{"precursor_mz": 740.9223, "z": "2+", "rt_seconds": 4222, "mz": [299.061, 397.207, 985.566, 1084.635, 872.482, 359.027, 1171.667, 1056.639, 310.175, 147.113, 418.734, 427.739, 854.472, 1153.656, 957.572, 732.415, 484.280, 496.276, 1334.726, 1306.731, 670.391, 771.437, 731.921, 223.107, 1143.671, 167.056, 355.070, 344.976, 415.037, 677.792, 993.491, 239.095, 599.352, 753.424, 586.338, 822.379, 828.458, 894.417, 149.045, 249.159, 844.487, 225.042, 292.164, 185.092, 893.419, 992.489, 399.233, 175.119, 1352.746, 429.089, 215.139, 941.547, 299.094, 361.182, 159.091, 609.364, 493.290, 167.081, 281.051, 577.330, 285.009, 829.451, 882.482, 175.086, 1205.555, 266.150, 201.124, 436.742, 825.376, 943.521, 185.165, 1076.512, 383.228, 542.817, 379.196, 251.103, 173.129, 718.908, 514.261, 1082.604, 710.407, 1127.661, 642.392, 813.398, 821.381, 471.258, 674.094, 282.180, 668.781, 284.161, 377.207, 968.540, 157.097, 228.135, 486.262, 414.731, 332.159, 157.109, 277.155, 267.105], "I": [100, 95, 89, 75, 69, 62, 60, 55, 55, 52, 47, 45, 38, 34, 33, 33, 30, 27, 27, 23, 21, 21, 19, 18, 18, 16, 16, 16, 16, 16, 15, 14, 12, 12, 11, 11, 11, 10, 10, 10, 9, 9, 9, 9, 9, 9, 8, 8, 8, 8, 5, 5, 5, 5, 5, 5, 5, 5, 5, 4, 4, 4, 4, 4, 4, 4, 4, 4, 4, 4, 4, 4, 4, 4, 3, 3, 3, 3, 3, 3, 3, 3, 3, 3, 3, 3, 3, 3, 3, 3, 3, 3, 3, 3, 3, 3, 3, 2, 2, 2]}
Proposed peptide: RLESIATTLVSYK (confidence 0.99)
Calculated mass: 1479.8297 Da
Mass error: +0.2 ppm
Protein match: Ankyrin repeat and FYVE domain containing 1 (Ankfy1, A0A8I5Y6Q8)
Location: 277-289
Organism: Rattus norvegicus
Neutral mass: 1479.830 Da
Peaks accounted for: 397.207 is y_3; 985.566 is b_9; 1084.635 is b_10; 872.482 is b_8; 1171.667 is b_11; 1056.639 is a_10; 310.175 is y_2; 147.113 is y_1; 427.739 is b_8-H2O²⁺; 854.472 is b_8-H2O; 1153.656 is b_11-H2O; 957.572 is a_9; 732.415 is parent-NH3²⁺; 484.280 is b_9-H2O²⁺; 496.276 is y_4; 1334.726 is b_12; 1306.731 is y_12-H2O; 670.391 is b_6; 771.437 is b_7; 731.921 is parent-H2O²⁺; 223.107 is internal-SY-CO; 1143.671 is a_11; 599.352 is b_5; 753.424 is b_7-H2O; 586.338 is b_11²⁺; 844.487 is a_8; 292.164 is y_2-H2O; 399.233 is b_3; 215.139 is internal-TL; 609.364 is y_5; 493.290 is b_9²⁺; 577.330 is b_11-H2O²⁺; 882.482 is y_8; 201.124 is internal-SI; 436.742 is b_8²⁺; 542.817 is b_10²⁺; 379.196 is y_3-H2O; 251.103 is internal-SY; 173.129 is internal-SI-CO; 1082.604 is y_10; 710.407 is y_6; 642.392 is a_6; 968.540 is b_9-NH3; 486.262 is b_4

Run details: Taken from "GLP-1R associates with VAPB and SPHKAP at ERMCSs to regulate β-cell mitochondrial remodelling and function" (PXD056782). Organism(s): Rattus norvegicus. Protease used: trypsin. Spectra from Q Exactive, fragmentation method HCD.